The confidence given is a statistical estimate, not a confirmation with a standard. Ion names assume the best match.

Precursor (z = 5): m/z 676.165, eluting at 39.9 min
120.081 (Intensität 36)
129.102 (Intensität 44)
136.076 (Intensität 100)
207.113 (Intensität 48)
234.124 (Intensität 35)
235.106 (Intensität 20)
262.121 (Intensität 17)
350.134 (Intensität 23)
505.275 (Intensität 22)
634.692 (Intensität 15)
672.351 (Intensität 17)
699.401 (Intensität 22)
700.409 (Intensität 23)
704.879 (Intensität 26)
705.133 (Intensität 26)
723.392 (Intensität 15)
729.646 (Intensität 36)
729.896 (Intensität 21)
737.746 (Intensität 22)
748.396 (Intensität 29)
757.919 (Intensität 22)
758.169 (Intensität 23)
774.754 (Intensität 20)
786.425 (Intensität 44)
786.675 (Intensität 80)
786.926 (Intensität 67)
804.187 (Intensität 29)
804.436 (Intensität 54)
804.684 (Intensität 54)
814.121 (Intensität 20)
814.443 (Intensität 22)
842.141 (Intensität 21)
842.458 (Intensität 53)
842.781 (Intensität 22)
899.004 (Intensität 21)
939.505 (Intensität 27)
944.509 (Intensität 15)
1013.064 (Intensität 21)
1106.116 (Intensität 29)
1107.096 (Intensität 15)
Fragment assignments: 505.275 -> y4; 748.396 -> y6 +DK; 634.692 -> y16^3; 723.392 -> y18^3 +HE; 235.106 -> b2 +YA; 350.134 -> b3 +D; 207.113 -> a2; 120.081 -> F immonium; 136.076 -> Y immonium
Assignment: YADLVYKGLWHEPLRLDLDAFIDKTQTR
Match confidence: 60%
Other candidates: anything else 40%
Neutral mass: 3375.789 Da

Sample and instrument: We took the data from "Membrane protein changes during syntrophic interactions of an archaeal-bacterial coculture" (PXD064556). The study covers Nitratidesulfovibrio vulgaris str. Hildenborough and Methanococcus maripaludis S2. Conditions of this sample: treatment: monoculture; material: whole cells; medium: CCMA medium, anaerobic, 37 °C; time: stationary phase. The digesting enzyme was trypsin. Spectra from Orbitrap Exploris 480, fragmentation method HCD.